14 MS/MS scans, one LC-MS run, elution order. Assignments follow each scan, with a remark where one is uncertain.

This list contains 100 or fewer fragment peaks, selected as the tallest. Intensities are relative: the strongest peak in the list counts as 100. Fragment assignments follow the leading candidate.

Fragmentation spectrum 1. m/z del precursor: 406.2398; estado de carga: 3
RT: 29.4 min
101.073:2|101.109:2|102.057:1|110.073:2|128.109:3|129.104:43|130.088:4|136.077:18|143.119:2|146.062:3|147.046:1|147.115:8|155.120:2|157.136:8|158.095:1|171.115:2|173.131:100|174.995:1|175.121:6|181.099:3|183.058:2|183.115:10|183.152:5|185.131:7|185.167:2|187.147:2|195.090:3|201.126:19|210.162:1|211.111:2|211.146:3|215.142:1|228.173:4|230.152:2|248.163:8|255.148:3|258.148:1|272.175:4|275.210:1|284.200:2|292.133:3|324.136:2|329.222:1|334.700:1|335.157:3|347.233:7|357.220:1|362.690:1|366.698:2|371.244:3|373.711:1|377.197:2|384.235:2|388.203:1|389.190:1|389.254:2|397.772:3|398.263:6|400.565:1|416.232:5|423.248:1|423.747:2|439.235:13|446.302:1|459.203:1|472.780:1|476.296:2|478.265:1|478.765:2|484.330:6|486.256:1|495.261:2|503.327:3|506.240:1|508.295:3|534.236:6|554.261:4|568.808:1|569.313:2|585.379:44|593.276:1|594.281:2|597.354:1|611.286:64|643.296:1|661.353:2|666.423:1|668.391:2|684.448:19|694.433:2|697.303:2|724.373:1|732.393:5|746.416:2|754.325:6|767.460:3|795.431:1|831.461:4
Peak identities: y1 = 175.121, y2 = 272.175, y5 = 661.353, y6 = 732.393, y6++ = 366.698, y7 = 831.461, y7++ = 416.232, y8++ = 472.780, y9++ = 508.295, b2 = 201.126, y1-NH3 = 158.095, y2-NH3 = 255.148, y5-CH4SO = 597.354, y6-CH4SO = 668.391, y6-CH4SO++ = 334.700, y7-CH4SO = 767.460, y7-CH4SO++ = 384.235, y9-CH4SO++ = 476.296, b2-H2O = 183.115, a2 = 173.131, int VAI = 284.200, K immonium = 101.109
Potential peptides: {"TVAIVANM[Oxidation]KPR via the M+1 peak": "probable, 90%"}
Elemental formula: C52H94N16O15S

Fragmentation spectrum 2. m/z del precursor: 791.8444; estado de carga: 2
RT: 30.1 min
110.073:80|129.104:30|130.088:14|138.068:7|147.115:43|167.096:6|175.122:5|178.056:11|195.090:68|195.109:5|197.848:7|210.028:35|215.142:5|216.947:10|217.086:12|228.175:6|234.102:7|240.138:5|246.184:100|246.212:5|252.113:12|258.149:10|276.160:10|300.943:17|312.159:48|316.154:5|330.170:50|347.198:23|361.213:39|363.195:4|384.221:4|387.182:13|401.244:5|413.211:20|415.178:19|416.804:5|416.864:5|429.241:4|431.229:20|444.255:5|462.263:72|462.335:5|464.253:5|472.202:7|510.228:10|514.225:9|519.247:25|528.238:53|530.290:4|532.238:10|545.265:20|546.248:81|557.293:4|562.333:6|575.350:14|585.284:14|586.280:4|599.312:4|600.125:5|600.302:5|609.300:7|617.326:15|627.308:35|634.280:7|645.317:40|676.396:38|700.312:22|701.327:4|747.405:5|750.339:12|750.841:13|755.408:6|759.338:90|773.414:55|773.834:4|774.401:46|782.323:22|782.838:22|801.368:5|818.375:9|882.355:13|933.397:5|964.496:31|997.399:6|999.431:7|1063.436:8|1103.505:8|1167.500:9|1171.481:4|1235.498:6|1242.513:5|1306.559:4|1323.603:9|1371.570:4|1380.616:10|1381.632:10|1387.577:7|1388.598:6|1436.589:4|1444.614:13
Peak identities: y1 = 147.115, y2 = 276.160, y3 = 347.198, y5 = 519.247, y6 = 634.280, y8 = 882.355, y9 = 997.399, y11 = 1167.500, y13 = 1387.577, y14 = 1444.614, b2 = 195.090, b3 = 252.113, b4 = 415.178, b5 = 472.202, b6 = 585.284, b7 = 700.312, b8 = 801.368, b10 = 1063.436, b12 = 1235.498, y1-H2O = 129.104, y1-NH3 = 130.088, y2-H2O = 258.149, y3-NH3 = 330.170, y9-CH4SO = 933.397, y11-CH4SO = 1103.505, y14-CH4SO = 1380.616, b3-H2O = 234.102, b10-CH4SO = 999.431, b12-CH4SO = 1171.481, b13-CH4SO = 1242.513, b14-CH4SO = 1371.570, a2 = 167.096, a4 = 387.182, a6 = 557.293, prec-CH4SO++ = 759.338, prec-H2O++ = 782.323, prec-NH3++ = 782.838, H immonium = 110.073
Potential peptides: {"HGGYGLDTM[Oxidation]DGDAEK via the M+1 peak": "confident, 99%"}
Elemental formula: C64H96N18O27S

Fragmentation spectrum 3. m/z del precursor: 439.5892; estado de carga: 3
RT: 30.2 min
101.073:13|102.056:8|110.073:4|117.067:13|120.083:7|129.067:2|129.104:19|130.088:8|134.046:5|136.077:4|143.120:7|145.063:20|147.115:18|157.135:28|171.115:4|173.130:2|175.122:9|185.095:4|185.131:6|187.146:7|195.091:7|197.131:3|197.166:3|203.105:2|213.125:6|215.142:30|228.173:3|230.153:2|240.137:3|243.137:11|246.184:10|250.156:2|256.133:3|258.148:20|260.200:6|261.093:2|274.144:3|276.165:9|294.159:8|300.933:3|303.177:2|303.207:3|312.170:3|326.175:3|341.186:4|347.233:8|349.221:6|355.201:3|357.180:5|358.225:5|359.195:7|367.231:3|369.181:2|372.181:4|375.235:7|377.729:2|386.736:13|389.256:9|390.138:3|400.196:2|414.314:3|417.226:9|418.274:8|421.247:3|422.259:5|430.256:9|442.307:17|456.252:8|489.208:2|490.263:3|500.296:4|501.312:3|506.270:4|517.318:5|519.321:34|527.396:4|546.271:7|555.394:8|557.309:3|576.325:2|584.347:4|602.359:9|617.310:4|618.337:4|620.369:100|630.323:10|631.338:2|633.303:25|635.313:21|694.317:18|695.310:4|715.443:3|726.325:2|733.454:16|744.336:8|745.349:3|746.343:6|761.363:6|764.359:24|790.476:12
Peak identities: y1 = 175.122, y2 = 303.177, y3 = 417.226, y4 = 546.271, y5 = 633.303, y6 = 761.363, b2 = 228.173, b4 = 442.307, b5 = 555.394, y3-NH3 = 400.196, y6-NH3 = 744.336, y6-H2O++ = 372.181, a4 = 414.314, a5 = 527.396, Q immonium = 101.073, E immonium = 102.056
Potential peptides: {"KVTLIQSENQR via the M+1 peak": "probable, 90%"}
Elemental formula: C55H98N18O19

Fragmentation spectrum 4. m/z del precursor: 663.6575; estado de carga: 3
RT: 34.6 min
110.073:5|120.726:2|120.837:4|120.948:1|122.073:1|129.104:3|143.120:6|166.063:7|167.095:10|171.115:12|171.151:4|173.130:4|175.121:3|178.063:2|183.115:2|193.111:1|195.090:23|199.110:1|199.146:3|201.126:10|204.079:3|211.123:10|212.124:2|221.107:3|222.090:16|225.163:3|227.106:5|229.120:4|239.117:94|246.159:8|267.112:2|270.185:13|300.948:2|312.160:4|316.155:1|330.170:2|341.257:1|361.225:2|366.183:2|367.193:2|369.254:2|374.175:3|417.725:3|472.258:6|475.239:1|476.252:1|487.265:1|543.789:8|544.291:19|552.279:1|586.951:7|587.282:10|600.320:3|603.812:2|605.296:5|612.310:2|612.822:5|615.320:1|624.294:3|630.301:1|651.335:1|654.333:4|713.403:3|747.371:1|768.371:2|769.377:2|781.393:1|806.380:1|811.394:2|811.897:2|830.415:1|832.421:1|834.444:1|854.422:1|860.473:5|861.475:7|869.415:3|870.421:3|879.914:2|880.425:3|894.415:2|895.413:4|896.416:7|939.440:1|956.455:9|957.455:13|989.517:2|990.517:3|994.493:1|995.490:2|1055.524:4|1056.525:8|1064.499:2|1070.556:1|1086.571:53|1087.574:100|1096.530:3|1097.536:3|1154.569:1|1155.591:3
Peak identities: y1 = 175.121, y3 = 361.225, y4 = 476.252, y5 = 605.296, y7 = 834.444, y7++ = 417.725, y8++ = 475.239, y9 = 1064.499, y14++ = 811.394, y15++ = 879.914, y15+++ = 586.951, b2 = 229.120, b3 = 366.183, y5-H2O = 587.282, b7-H2O = 806.380, a2 = 201.126, H immonium = 110.073, y14++ M+1 = 811.897
Potential peptides: {"VEHEESLVDDTKEDVSR via the M+2 peak": "probable, 90%"}
Elemental formula: C81H131N23O35; Species: Leuconostoc gelidum

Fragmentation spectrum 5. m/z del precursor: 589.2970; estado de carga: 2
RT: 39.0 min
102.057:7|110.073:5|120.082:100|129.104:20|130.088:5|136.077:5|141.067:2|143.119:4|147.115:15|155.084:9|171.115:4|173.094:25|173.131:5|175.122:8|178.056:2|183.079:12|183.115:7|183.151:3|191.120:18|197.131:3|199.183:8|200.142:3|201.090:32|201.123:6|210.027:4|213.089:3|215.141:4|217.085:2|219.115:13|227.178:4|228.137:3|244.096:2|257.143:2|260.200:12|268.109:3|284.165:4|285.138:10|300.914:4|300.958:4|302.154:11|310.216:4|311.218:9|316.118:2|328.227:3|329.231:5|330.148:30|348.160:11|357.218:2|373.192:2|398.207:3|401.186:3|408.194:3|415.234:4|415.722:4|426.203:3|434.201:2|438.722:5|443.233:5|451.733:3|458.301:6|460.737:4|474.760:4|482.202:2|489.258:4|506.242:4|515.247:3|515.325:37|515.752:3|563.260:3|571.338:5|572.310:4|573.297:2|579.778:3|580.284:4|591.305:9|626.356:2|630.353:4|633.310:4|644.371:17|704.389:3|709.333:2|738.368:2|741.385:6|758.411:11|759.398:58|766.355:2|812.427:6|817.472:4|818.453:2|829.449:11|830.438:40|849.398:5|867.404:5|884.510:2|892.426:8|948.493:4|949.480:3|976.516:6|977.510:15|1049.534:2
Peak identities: y1 = 147.115, y2 = 260.200, y4 = 458.301, y5 = 515.325, y6 = 644.371, y7 = 759.398, y8 = 830.438, y8++ = 415.722, y9 = 977.510, y9++ = 489.258, b2 = 201.090, b3 = 348.160, y1-H2O = 129.104, y1-NH3 = 130.088, y6-H2O = 626.356, y7-H2O = 741.385, y8-H2O = 812.427, b2-H2O = 183.079, b3-H2O = 330.148, b4-H2O = 401.186, a1 = 102.057, a2 = 173.094, int GP = 155.084, int AF-CO = 191.120, int TL-H2O = 197.131, int TL = 215.141, int AF = 219.115, int AN[Deamidated]E = 316.118, F immonium = 120.082
Potential peptides: {"EAFAN[Deamidated]EGPTLK": "confident, 99%"}
Elemental formula: C52H80N12O19; Species: Leuconostoc gelidum

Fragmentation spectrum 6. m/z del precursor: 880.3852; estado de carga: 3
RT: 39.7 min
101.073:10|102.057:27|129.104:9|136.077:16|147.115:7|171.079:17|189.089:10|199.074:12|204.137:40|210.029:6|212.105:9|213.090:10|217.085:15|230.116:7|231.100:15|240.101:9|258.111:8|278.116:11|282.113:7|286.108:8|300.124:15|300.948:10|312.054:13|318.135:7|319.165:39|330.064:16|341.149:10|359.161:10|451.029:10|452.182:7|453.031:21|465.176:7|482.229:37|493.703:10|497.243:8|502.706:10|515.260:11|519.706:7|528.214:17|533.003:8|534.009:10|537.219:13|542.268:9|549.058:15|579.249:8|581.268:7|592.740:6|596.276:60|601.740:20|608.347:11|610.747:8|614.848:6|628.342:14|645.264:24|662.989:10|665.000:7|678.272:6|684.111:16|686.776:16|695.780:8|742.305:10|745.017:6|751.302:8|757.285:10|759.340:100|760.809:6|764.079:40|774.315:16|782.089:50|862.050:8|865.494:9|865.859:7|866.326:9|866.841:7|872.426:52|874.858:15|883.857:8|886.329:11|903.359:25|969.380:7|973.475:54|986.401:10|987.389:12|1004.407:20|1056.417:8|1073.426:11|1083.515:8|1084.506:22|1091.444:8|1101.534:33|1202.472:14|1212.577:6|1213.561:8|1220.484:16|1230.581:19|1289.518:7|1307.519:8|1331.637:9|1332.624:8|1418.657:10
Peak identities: y1 = 147.115, y2 = 204.137, y3 = 319.165, y4 = 482.229, y5 = 596.276, y6 = 759.340, y7 = 872.426, y8 = 973.475, y9 = 1101.534, y10 = 1230.581, y11 = 1331.637, y12 = 1418.657, b6 = 774.315, b7 = 903.359, b7++ = 452.182, b8 = 1004.407, b8++ = 502.706, b9 = 1091.444, b10 = 1220.484, b10++ = 610.747, b11 = 1307.519, b15++ = 883.857, y1-H2O = 129.104, y5-NH3 = 579.249, y9-H2O = 1083.515, y9-NH3 = 1084.506, y9-H2O++ = 542.268, y10-H2O = 1212.577, y10-NH3 = 1213.561, b2-NH3 = 199.074, b4-NH3 = 465.176, b6-NH3 = 757.285, b7-NH3 = 886.329, b8-H2O = 986.401, b8-NH3 = 987.389, b8-H2O++ = 493.703, b9-H2O = 1073.426, b9-H2O++ = 537.219, b10-H2O = 1202.472, b10-H2O++ = 601.740, b11-H2O = 1289.518, b12-H2O++ = 695.780, b15-H2O++ = 874.858, a1 = 101.073, int TS-H2O = 171.079, int TS = 189.089, int QT-H2O = 212.105, int ET-H2O = 213.090, int SE = 217.085, int QT = 230.116, int ET = 231.100, int EQ-H2O = 240.101, int EQ = 258.111, int YN = 278.116, int ETS-H2O = 300.124, int ETS = 318.135, int TEQ-H2O = 341.149, int TEQ = 359.161, E immonium = 102.057, Y immonium = 136.077
Potential peptides: {"QSHEYEETSESTEQTLYNYDGK via the M+1 peak": "confident, 99%"}
Elemental formula: C111H160N28O47; Species: Leuconostoc gelidum

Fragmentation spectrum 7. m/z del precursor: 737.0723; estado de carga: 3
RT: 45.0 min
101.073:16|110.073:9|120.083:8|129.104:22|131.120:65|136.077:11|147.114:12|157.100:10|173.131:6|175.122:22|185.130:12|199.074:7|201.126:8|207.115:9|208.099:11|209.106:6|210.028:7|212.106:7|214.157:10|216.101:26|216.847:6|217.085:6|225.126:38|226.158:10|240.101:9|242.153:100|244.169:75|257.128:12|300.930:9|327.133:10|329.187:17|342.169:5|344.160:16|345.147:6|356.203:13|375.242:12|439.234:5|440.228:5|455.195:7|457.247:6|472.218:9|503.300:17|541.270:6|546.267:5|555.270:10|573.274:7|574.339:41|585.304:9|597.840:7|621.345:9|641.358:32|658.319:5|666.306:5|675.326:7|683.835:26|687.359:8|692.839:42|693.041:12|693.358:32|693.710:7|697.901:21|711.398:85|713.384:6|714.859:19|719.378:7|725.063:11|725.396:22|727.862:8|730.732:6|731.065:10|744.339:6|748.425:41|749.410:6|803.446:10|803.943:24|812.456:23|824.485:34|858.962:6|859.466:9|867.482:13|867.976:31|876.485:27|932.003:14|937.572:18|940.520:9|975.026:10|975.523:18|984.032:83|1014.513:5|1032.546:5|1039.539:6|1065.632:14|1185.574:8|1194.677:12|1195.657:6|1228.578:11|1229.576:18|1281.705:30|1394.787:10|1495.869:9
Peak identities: y1 = 175.122, y3 = 375.242, y4 = 503.300, y5 = 574.339, y6 = 711.398, y6++ = 356.203, y7 = 824.485, y8 = 937.572, y9 = 1065.632, y10 = 1194.677, y10++ = 597.840, y11 = 1281.705, y11++ = 641.358, y12 = 1394.787, y12++ = 697.901, y13++ = 748.425, y14++ = 812.456, y15++ = 876.485, y16++ = 940.520, y17++ = 984.032, b2 = 242.153, b3 = 329.187, b4 = 457.247, b5 = 585.304, y14-H2O++ = 803.446, y14-NH3++ = 803.943, y15-H2O++ = 867.482, y15-NH3++ = 867.976, y16-NH3++ = 932.003, y17-H2O++ = 975.026, y17-NH3++ = 975.523, b2-NH3 = 225.126, b4-H2O = 439.234, a2 = 214.157, prec-H2O+++ = 730.732, prec-NH3+++ = 731.065, int LS-CO = 173.131, int SE-H2O = 199.074, int LS = 201.126, int HA = 209.106, int QS = 216.101, int SE = 217.085, int QQ = 257.128, int SEQ-H2O = 327.133, int QSQ = 344.160, int SEQ = 345.147, int QSQQ = 472.218, Q immonium = 101.073, H immonium = 110.073
Potential peptides: {"LQSQQQTLSEQLIHAQTVR via the M+1 peak": "confident, 99%"}
Elemental formula: C93H158N30O32

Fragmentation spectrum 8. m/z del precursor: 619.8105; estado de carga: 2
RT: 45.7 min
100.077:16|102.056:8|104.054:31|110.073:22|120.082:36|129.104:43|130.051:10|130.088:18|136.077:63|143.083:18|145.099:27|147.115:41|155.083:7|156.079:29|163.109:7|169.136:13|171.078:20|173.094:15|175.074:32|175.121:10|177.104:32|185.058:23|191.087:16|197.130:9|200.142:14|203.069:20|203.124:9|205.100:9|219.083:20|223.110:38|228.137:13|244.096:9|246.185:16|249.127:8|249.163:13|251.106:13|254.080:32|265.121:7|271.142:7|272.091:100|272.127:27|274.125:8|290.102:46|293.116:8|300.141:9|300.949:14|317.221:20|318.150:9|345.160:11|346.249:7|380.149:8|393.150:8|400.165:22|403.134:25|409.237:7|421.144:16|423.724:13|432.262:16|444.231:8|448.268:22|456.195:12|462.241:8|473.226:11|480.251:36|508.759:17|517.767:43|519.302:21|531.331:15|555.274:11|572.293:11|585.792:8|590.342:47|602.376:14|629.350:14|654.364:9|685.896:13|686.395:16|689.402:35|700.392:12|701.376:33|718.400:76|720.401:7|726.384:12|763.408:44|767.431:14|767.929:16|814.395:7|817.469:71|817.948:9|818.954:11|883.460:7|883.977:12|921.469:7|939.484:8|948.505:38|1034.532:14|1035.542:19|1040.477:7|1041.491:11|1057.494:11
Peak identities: y1 = 147.115, y2 = 246.185, y3 = 317.221, y4 = 448.268, y5 = 519.302, y6 = 590.342, y7 = 718.400, y8 = 817.469, y8++ = 409.237, y9 = 948.505, y10 = 1035.542, b2 = 203.069, b3 = 290.102, b4 = 421.144, y1-H2O = 129.104, y1-NH3 = 130.088, y7-NH3 = 701.376, b2-H2O = 185.058, b3-H2O = 272.091, b4-H2O = 403.134, a2 = 175.074, a4 = 393.150, int QAA = 271.142, int AAM = 274.125, int SMV-H2O = 300.141, int SMV = 318.150, int AAMA = 345.160, M immonium = 104.054
Potential peptides: {"DSSMVQAAMAVK via the M+1 peak": "confident, 99%"}
Elemental formula: C50H88N14O18S2

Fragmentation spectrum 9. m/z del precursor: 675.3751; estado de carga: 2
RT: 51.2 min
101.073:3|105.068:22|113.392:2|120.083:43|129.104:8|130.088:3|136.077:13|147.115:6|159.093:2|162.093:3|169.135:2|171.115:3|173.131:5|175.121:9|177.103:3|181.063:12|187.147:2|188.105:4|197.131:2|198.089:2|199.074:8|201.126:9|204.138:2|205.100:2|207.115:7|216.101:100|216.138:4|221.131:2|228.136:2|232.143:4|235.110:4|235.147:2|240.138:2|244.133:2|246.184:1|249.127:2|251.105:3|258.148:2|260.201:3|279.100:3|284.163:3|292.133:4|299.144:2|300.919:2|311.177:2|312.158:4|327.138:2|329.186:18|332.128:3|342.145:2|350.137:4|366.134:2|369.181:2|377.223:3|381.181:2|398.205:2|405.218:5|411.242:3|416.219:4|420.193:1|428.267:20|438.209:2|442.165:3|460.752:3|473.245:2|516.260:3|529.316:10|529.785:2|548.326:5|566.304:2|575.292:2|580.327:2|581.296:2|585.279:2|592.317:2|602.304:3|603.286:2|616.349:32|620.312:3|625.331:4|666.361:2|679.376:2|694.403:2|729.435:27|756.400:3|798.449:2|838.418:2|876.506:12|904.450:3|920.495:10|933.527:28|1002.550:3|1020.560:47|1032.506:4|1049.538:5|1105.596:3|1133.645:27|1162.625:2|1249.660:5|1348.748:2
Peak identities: y1 = 175.121, y2 = 232.143, y4 = 428.267, y5 = 529.316, y6 = 616.349, y7 = 729.435, y8 = 876.506, y9 = 933.527, y10 = 1020.560, y11 = 1133.645, b2 = 216.101, b3 = 329.186, b4 = 416.219, b5 = 473.245, b6 = 620.312, y4-NH3 = 411.242, y10-H2O = 1002.550, b2-H2O = 198.089, b2-NH3 = 199.074, b3-H2O = 311.177, b3-NH3 = 312.158, b4-H2O = 398.205, b6-H2O = 602.304, b6-NH3 = 603.286, b9-NH3 = 904.450, a2 = 188.105, a6 = 592.317, prec-NH3++ = 666.361, prec = 1348.748, int PV-CO = 169.135, int LS-CO = 173.131, int GF-CO = 177.103, int PV = 197.131, int LS = 201.126, int GF = 205.100, int LSG-H2O = 240.138, int LSG = 258.148, int SGF = 292.133, int LSGF = 405.218, Q immonium = 101.073, F immonium = 120.083
Potential peptides: {"SQLSGFLSTPVGR via the M+1 peak": "confident, 99%"}
Elemental formula: C59H97N17O19; Species: Leuconostoc gelidum

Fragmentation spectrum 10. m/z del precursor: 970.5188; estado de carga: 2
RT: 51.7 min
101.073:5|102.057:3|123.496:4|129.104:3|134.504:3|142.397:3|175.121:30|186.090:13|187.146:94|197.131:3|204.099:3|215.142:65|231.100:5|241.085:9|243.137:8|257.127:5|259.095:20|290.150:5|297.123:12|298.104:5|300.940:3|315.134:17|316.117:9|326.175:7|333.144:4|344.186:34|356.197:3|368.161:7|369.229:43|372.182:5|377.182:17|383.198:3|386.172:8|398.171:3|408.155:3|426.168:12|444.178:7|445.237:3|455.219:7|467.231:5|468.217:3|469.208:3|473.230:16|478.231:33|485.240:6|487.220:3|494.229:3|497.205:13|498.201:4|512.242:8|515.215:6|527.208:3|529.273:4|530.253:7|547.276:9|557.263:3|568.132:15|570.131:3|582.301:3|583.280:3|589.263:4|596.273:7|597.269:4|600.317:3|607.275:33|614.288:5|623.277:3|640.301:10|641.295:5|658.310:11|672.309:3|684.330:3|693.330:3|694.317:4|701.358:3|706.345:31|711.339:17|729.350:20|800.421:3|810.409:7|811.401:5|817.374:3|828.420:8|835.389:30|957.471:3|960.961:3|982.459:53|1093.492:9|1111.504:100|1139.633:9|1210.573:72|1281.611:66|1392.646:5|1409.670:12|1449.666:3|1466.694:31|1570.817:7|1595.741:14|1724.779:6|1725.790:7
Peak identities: no ion series assigned
Potential peptides: unidentified

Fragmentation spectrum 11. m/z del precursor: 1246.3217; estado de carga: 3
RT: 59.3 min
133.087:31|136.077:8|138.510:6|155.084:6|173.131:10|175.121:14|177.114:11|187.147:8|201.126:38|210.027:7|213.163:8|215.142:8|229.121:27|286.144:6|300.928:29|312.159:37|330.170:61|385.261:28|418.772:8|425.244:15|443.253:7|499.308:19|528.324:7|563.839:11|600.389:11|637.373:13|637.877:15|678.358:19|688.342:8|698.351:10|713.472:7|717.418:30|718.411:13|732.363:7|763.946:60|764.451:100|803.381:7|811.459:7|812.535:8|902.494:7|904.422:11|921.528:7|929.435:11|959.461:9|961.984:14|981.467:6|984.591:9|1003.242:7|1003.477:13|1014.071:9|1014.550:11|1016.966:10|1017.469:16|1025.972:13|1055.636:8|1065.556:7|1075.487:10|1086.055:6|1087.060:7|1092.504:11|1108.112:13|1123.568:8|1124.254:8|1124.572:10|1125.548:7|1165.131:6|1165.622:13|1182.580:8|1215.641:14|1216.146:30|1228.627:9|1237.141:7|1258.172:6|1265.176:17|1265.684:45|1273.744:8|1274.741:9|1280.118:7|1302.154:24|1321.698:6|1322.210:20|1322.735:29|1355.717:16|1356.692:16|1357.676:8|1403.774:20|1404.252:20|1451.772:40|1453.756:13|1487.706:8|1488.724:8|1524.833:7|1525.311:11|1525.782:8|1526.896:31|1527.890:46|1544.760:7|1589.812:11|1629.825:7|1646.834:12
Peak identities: y1 = 175.121, y3 = 385.261, y5 = 600.389, y6 = 713.472, y7 = 812.535, y9 = 984.591, y10 = 1055.636, y10++ = 528.324, y11++ = 563.839, y12 = 1273.744, y12++ = 637.373, y15 = 1526.896, y15++ = 763.946, y18++ = 921.528, y20++ = 1014.071, y22++ = 1108.112, y23++ = 1165.622, y24++ = 1216.146, y25++ = 1265.684, y26++ = 1322.210, y27++ = 1403.774, y29++ = 1524.833, y31++ = 1646.834, b2 = 229.121, b3 = 330.170, b4 = 443.253, b8 = 929.435, b9 = 1092.504, b3-H2O = 312.159, b4-H2O = 425.244, b9-NH3 = 1075.487, a2 = 201.126, Y immonium = 136.077, y12++ M+1 = 637.877, y15++ M+1 = 764.451, y12 M+1 = 1274.741, y15 M+1 = 1527.890
Potential peptides: {"DITLDENQYIVTDSTGQSN[Deamidated]IPGVFAAGDVISKPLR via the M+2 peak": "probable, 85%"}
Elemental formula: C163H260N42O58; Species: Leuconostoc gelidum

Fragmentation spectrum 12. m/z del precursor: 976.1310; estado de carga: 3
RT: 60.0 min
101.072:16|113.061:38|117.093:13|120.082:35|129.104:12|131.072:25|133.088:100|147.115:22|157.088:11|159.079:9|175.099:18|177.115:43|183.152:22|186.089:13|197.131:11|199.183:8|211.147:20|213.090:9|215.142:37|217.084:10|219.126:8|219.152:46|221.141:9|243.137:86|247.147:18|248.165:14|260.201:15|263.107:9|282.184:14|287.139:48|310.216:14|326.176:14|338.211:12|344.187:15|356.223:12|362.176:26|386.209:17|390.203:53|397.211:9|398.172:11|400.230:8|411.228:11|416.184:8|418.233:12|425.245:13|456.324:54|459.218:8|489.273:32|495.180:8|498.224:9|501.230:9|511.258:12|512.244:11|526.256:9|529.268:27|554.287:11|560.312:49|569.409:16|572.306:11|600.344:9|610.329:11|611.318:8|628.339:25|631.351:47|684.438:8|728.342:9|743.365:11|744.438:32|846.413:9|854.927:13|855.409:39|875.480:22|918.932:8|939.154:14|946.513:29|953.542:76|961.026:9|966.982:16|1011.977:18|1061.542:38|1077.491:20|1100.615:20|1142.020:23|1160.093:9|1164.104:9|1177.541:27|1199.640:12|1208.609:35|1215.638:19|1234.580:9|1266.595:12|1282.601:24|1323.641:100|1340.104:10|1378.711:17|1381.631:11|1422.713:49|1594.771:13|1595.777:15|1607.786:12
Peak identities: y1 = 147.115, y2 = 248.165, y9++ = 526.256, y11 = 1266.595, y12 = 1381.631, y14 = 1594.771, y16++ = 918.932, y18++ = 1011.977, y19++ = 1077.491, y20++ = 1142.020, y21++ = 1177.541, y23++ = 1282.601, y23+++ = 855.409, y24++ = 1340.104, b2 = 247.147, b3 = 362.176, b4 = 459.218, b5 = 572.306, y1-H2O = 129.104, a2 = 219.152, Q immonium = 101.072, F immonium = 120.082, y14 M+1 = 1595.777
Potential peptides: {"VFDPLAEMADLENVDSQNDDKTTETK via the M+1 peak": "confident, 99%"}
Elemental formula: C122H193N31O50S; Species: Leuconostoc gelidum

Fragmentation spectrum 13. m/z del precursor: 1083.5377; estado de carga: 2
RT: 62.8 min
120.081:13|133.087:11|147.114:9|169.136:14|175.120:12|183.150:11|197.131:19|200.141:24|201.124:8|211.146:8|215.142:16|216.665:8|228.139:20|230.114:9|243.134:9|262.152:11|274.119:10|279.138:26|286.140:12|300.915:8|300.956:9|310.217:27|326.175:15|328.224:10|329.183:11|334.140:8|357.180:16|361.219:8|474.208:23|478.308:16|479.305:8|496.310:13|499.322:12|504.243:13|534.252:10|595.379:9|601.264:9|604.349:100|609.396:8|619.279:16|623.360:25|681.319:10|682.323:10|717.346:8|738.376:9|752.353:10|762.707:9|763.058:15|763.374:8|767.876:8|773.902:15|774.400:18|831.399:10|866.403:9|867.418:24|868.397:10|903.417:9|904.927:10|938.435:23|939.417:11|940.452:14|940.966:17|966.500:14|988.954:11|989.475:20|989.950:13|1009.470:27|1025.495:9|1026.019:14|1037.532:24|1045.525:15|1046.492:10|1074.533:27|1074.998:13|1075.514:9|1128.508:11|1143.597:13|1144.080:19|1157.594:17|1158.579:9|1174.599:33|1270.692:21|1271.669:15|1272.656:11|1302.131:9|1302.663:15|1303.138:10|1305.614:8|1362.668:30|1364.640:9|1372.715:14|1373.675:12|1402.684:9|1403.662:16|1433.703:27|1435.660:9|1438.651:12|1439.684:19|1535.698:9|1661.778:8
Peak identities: y1 = 175.120, y2 = 262.152, y3 = 361.219, y5 = 623.360, y6 = 738.376, y7 = 867.418, y8 = 966.500, y9 = 1037.532, y10 = 1174.599, y11 = 1305.614, y12 = 1362.668, y13 = 1433.703, y13++ = 717.346, y14++ = 773.902, y15 = 1661.778, y15++ = 831.399, y16++ = 904.927, y17++ = 940.452, y19++ = 1025.495, b3 = 286.140, b4 = 357.180, b5 = 504.243, b6 = 619.279, b11 = 1128.508, b6-H2O = 601.264, a4 = 329.183, int AFD = 334.140, F immonium = 120.081, y14++ M+1 = 774.400
Potential peptides: {"N[Deamidated]GIAFDIAGMHAVEDYVVSR via the M+1 peak": "probable, 90%"}
Elemental formula: C95H145N25O31S

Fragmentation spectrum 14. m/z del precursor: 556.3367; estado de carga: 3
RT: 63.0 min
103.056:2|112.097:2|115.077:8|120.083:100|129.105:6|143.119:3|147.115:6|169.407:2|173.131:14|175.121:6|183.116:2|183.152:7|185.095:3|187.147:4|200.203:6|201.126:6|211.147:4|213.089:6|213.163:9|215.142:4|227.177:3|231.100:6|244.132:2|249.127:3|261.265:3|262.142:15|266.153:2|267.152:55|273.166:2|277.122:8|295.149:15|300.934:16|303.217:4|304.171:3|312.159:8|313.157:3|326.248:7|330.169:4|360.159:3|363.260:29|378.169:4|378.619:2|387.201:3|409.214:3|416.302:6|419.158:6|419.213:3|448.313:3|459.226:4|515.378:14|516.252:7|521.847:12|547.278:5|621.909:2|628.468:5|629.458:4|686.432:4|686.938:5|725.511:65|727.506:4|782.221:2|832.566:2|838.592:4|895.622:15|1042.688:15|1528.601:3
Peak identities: y1 = 175.121, y2 = 303.217, y3 = 416.302, y4 = 515.378, y6 = 725.511, y6++ = 363.260, y7 = 838.592, y8 = 895.622, y8++ = 448.313, y9 = 1042.688, y9++ = 521.847, y11++ = 621.909, y12++ = 686.432, b2 = 295.149, a2 = 267.152, int TV-CO = 173.131, int TV-H2O = 183.116, int LP-CO = 183.152, int TV = 201.126, int LP = 211.147, int ET-H2O = 213.089, int IV = 213.163, int ET = 231.100, int FE-CO = 249.127, int FE = 277.122, int VFG = 304.171, int ETV-H2O = 312.159, int IVL = 326.248, int ETV = 330.169, int FET-H2O = 360.159, int FET = 378.169, F immonium = 120.083, y12++ M+1 = 686.938
Potential peptides: {"FFETVFGLPIVLKR via the M+1 peak": "confident, 99%"}
Elemental formula: C83H128N18O18

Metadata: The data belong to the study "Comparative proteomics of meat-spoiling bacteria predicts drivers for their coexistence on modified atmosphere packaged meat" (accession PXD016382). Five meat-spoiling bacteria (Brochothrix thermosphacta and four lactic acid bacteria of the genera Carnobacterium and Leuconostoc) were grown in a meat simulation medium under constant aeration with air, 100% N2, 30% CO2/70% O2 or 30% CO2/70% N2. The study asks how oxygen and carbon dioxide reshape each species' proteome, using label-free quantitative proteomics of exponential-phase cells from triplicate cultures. Sample conditions: material: bacterial cells; medium: meat simulation medium; time: exponential growth phase. The digesting enzyme was trypsin. Acquisition details: instrument Q Exactive HF-X, fragmentation HCD.